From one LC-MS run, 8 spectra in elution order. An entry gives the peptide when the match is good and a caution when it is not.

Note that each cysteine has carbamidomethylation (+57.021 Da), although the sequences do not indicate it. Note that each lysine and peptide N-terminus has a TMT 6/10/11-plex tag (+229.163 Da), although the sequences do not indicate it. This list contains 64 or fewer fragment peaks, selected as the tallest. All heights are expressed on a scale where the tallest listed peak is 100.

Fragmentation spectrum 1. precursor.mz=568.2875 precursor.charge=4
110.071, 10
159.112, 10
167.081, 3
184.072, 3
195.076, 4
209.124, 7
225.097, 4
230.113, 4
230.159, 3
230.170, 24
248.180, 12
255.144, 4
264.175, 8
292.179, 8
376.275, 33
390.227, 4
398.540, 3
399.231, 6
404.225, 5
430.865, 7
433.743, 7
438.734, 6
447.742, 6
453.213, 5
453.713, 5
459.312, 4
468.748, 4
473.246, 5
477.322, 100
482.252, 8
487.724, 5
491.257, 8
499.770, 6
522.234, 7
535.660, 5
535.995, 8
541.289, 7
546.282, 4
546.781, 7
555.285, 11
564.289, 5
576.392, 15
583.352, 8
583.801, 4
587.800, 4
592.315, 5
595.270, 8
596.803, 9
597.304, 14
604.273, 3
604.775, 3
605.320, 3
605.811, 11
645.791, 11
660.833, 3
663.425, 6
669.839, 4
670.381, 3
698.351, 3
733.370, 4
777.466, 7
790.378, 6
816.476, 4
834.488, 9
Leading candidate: GRAS[Phospho]SHSSQTQGGGSVTK (prob. 95%)
Share of listed intensity explained: 62%
From protein: Prelamin-A/C (LMNA, P02545)
Matched peaks: 110.071 (immonium H) | 225.097 (internal SH) | 230.113 (internal QT) | 230.159 (y2-H2O++) | 230.170 (intact tag) | 292.179 (b4-H3PO4++) | 376.275 (y1) | 404.225 (b6-H3PO4++) | 447.742 (b7-H3PO4++) | 453.213 (b6++) | 453.713 (b6++ isotope) | 459.312 (y2-H2O) | 477.322 (y2) | 487.724 (b7-H2O++) | 491.257 (b8-H3PO4++) | 555.285 (b9-H3PO4++) | 576.392 (y3) | 583.352 (b4-H3PO4) | 595.270 (b9-H2O++) | 604.273 (b9++) | 604.775 (b9++ isotope) | 605.811 (b10-H3PO4++) | 645.791 (b10-H2O++) | 663.425 (y4) | 669.839 (b11-H3PO4++) | 670.381 (b5-H3PO4) | 698.351 (b12-H3PO4++) | 777.466 (y6) | 816.476 (y7-H2O) | 834.488 (y7)

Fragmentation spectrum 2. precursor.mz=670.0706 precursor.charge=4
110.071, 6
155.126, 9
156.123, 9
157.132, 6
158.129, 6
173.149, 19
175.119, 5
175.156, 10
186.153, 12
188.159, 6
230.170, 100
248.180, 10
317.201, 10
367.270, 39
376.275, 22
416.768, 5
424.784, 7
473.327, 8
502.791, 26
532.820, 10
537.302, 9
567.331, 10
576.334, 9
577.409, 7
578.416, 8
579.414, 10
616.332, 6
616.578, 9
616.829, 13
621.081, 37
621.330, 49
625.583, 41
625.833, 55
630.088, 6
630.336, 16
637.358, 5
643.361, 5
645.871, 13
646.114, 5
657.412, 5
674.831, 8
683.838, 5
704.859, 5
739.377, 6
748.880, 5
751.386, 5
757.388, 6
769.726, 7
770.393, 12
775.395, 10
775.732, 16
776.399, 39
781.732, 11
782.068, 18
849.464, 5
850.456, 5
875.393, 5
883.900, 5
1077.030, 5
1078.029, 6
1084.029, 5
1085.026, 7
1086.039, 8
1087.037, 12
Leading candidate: STGKGDS[Phospho]CDS[Phospho]SEDKK (prob. 90%); alternatively STGKGDS[Phospho]CDSS[Phospho]EDKK (prob. 10%)
The peaks do not settle the modification site.
Share of listed intensity explained: 29%
From protein: Transcriptional regulator ATRX (ATRX, P46100)
Matched peaks for the leading candidate: 230.170 (intact tag) | 317.201 (b1) | 367.270 (y2++) | 376.275 (y1) | 416.768 (b4++) | 424.784 (y3++) | 502.791 (b6++) | 532.820 (y5++) | 537.302 (b7-H3PO4++) | 567.331 (y6-H3PO4++) | 674.831 (b9-H3PO4++) | 704.859 (y8-H3PO4++)

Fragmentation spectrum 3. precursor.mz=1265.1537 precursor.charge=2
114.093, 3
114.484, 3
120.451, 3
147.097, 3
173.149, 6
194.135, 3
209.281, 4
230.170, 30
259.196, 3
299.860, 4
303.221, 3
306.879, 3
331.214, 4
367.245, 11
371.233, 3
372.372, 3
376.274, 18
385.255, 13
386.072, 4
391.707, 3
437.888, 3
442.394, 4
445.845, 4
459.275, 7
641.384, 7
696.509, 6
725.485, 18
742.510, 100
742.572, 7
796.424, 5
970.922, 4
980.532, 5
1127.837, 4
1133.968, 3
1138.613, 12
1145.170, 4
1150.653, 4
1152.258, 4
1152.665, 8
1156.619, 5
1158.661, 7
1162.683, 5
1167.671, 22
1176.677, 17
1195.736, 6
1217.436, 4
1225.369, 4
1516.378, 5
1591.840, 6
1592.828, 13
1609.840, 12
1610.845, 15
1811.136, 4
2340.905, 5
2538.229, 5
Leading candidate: TQLS[Phospho]QGRSS[Phospho]PQLDPLRK (prob. 60%); alternatively TQLSQGRS[Phospho]S[Phospho]PQLDPLRK (prob. 20%); alternatively TQLS[Phospho]QGRS[Phospho]SPQLDPLRK (prob. 10%)
The peaks do not settle the modification site.
From protein: Protein LSM14 homolog A (LSM14A, Q8ND56)
Matched peaks for the leading candidate: 230.170 (intact tag) | 303.221 (a1) | 331.214 (b1) | 367.245 (internal PLR) | 376.274 (y1) | 459.275 (b2) | 641.384 (b4-H3PO4) | 725.485 (y4-NH3) | 742.510 (y4) | 1195.736 (y8)

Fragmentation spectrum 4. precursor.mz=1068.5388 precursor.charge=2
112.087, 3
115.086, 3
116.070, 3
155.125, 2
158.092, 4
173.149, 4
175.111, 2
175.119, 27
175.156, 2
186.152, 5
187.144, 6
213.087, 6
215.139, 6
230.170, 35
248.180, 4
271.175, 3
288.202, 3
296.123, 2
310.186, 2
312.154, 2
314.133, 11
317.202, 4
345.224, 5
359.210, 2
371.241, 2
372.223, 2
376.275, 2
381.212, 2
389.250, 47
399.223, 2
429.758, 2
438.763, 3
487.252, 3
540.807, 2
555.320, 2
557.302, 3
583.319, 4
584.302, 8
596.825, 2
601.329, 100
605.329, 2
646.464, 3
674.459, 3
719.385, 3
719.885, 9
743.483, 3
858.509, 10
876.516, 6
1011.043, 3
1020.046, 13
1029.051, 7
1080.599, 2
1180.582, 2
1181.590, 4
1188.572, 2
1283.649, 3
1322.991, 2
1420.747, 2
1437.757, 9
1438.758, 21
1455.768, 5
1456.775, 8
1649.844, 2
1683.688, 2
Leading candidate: SKS[Phospho]DSYTLDPDTLR (prob. 80%); alternatively SKSDS[Phospho]YTLDPDTLR (prob. 15%)
The peaks do not settle the modification site.
From protein: E3 ubiquitin-protein ligase MYCBP2 (MYCBP2, O75592)
Matched peaks for the leading candidate: 112.087 (immonium R-NH3) | 158.092 (y1-NH3) | 175.119 (y1) | 187.144 (internal TL-CO) | 213.087 (internal DP) | 215.139 (internal TL) | 230.170 (intact tag) | 271.175 (y2-NH3) | 288.202 (y2) | 296.123 (internal PDT-H2O) | 314.133 (internal PDT) | 317.202 (b1) | 371.241 (y3-H2O) | 372.223 (y3-NH3) | 389.250 (y3) | 487.252 (y4-NH3) | 583.319 (y5-H2O) | 584.302 (y5-NH3) | 601.329 (y5) | 605.329 (b7-H3PO4++) | 646.464 (a2) | 674.459 (b2) | 719.385 (b9-H3PO4++) | 743.483 (b3-H3PO4) | 858.509 (b4-H3PO4) | 1180.582 (y10) | 1188.572 (b6-H2O) | 1437.757 (b9-H3PO4) | 1649.844 (b11-H3PO4)

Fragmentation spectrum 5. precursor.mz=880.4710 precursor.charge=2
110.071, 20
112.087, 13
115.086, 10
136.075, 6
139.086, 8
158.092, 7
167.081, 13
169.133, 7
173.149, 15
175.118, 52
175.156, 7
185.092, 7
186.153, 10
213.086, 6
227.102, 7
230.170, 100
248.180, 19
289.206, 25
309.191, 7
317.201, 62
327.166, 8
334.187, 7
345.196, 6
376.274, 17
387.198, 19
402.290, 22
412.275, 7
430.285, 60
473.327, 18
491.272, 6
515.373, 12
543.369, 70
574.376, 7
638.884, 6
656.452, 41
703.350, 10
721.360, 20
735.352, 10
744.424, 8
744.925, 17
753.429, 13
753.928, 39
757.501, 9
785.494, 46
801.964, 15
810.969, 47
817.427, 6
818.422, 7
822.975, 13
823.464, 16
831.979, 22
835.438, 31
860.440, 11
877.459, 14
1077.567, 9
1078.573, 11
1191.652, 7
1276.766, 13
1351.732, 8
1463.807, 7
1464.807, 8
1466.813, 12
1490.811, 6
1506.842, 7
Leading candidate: SLLLEPPRGT[Phospho]PDR (prob. 99%)
Share of listed intensity explained: 49%
From protein: Kelch-like protein 22 (KLHL22, Q53GT1)
Matched peaks: 112.087 (immonium R-NH3) | 158.092 (y1-NH3) | 175.118 (y1) | 230.170 (intact tag) | 289.206 (a1) | 317.201 (b1) | 387.198 (y3) | 402.290 (a2) | 412.275 (b2-H2O) | 430.285 (b2) | 515.373 (a3) | 543.369 (b3) | 656.452 (b4) | 744.424 (b12-H3PO4++) | 757.501 (a5) | 785.494 (b5) | 877.459 (y8-H3PO4)

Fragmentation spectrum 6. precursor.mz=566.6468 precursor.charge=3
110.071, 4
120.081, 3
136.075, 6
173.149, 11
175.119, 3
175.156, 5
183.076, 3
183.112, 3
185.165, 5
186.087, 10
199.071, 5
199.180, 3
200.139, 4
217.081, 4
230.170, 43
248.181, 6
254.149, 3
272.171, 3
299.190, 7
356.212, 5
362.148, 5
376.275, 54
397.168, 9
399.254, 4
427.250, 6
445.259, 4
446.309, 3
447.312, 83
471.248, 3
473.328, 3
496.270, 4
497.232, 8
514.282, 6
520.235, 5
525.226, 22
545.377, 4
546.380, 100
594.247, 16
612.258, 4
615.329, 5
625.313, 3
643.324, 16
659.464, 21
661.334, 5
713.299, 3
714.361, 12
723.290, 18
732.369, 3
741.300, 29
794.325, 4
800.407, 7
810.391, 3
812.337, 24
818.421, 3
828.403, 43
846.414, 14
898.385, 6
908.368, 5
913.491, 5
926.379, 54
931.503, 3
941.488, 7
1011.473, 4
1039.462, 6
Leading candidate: S[Phospho]GASEANLIVAK (prob. 99%)
Share of listed intensity explained: 80%
From protein: Proliferation marker protein Ki-67 (MKI67, P46013)
Matched peaks: 186.087 (internal AN) | 199.071 (internal SE-H2O) | 217.081 (internal SE) | 230.170 (intact tag) | 356.212 (b2-H3PO4) | 376.275 (y1) | 397.168 (b1) | 427.250 (b3-H3PO4) | 447.312 (y2) | 497.232 (a3) | 514.282 (b4-H3PO4) | 525.226 (b3) | 546.380 (y3) | 594.247 (b4-H2O) | 612.258 (b4) | 643.324 (b5-H3PO4) | 659.464 (y4) | 714.361 (b6-H3PO4) | 723.290 (b5-H2O) | 741.300 (b5) | 794.325 (b6-H2O) | 812.337 (b6) | 828.403 (b7-H3PO4) | 898.385 (a7) | 908.368 (b7-H2O) | 926.379 (b7) | 941.488 (b8-H3PO4) | 1011.473 (a8) | 1039.462 (b8)

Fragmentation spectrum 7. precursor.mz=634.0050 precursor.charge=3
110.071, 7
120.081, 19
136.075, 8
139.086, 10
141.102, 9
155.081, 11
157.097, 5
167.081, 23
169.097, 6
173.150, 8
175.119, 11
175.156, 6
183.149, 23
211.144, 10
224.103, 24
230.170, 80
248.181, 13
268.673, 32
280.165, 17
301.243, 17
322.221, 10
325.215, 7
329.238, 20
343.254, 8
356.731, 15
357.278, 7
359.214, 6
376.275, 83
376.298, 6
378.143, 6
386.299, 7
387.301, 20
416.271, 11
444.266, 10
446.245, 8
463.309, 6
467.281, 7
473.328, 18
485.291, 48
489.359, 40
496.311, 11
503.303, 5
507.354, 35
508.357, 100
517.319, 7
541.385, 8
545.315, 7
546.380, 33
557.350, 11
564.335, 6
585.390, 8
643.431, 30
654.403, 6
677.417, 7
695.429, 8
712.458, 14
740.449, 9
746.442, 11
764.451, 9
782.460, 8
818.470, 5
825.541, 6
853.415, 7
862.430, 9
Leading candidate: VSS[Phospho]PLSPLS[Phospho]PGIK (prob. 65%); alternatively VSSPLS[Phospho]PLS[Phospho]PGIK (prob. 35%)
The peaks do not settle the modification site.
From protein: CTTNBP2 N-terminal-like protein (CTTNBP2NL, Q9P2B4)
Matched peaks for the leading candidate: 230.170 (intact tag) | 301.243 (a1) | 322.221 (y4++) | 329.238 (b1) | 356.731 (y5-H3PO4++) | 376.275 (y1) | 378.143 (internal S[Phospho]PL) | 416.271 (b2) | 485.291 (b3-H3PO4) | 489.359 (y2) | 546.380 (y3) | 643.431 (y4) | 695.429 (b5-H3PO4) | 712.458 (y5-H3PO4) | 782.460 (b6-H3PO4) | 825.541 (y6-H3PO4) | 862.430 (b6-H2O)

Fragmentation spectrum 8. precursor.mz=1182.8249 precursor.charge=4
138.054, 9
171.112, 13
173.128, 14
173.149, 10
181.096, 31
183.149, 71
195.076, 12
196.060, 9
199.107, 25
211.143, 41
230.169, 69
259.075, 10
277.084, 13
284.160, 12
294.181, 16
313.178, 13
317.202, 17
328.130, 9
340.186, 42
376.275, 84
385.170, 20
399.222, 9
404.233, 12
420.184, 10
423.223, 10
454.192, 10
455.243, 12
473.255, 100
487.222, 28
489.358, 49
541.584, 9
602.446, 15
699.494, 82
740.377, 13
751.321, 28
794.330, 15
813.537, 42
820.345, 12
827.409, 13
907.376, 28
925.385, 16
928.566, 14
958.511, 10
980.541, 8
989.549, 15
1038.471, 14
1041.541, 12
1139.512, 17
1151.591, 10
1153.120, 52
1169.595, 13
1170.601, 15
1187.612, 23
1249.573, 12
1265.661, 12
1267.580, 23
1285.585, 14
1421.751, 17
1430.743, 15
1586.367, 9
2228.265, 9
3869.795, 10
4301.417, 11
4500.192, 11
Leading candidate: SSS[Phospho]PTSSLTQPIEM[Oxidation]PTLSSS[Phospho]PTEERPTVGPGQQDNPLLK (prob. 50%); alternatively SSS[Phospho]PTSSLTQPIEM[Oxidation]PTLS[Phospho]SSPTEERPTVGPGQQDNPLLK (prob. 15%); alternatively SSS[Phospho]PTSSLTQPIEM[Oxidation]PTLSS[Phospho]SPTEERPTVGPGQQDNPLLK (prob. 10%); alternatively SSS[Phospho]PTSSLTQPIEM[Oxidation]PT[Phospho]LSSSPTEERPTVGPGQQDNPLLK (prob. 10%)
The peaks do not settle the modification site.
From protein: Lysine-specific demethylase 3B (KDM3B, Q7LBC6)
Matched peaks for the leading candidate: 171.112 (internal PT-CO) | 181.096 (internal PT-H2O) | 183.149 (internal PI-CO) | 199.107 (internal PT) | 211.143 (internal PI) | 230.169 (intact tag) | 259.075 (internal EM[Oxidation]-H2O) | 277.084 (internal EM[Oxidation]) | 317.202 (b1) | 340.186 (internal PIE) | 376.275 (y1) | 399.222 (internal PTLS) | 404.233 (b2) | 473.255 (b3-H3PO4) | 487.222 (internal PIEM[Oxidation]) | 489.358 (y2) | 602.446 (y3) | 699.494 (y4) | 751.321 (b5-H2O) | 813.537 (y5) | 925.385 (b7-H2O) | 928.566 (y6) | 958.511 (b8-H3PO4) | 980.541 (y16-H2O++) | 989.549 (y16++) | 1038.471 (b8-H2O) | 1139.512 (b9-H2O) | 1153.120 (y19++) | 1187.612 (b10-H3PO4) | 1267.580 (b10-H2O) | 1285.585 (b10)

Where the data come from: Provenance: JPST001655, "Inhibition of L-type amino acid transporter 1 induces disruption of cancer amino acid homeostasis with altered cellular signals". Sample organism: Homo sapiens. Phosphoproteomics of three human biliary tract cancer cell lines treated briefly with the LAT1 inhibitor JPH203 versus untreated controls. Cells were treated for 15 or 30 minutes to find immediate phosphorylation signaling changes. Sample conditions: material: biliary tract cancer cells; strain: KKU-100; time: 15 min; extract: Fe(III)-IMAC phosphopeptide enrichment. The peptides come from proteins digested with trypsin. Instrument of acquisition: Q Exactive.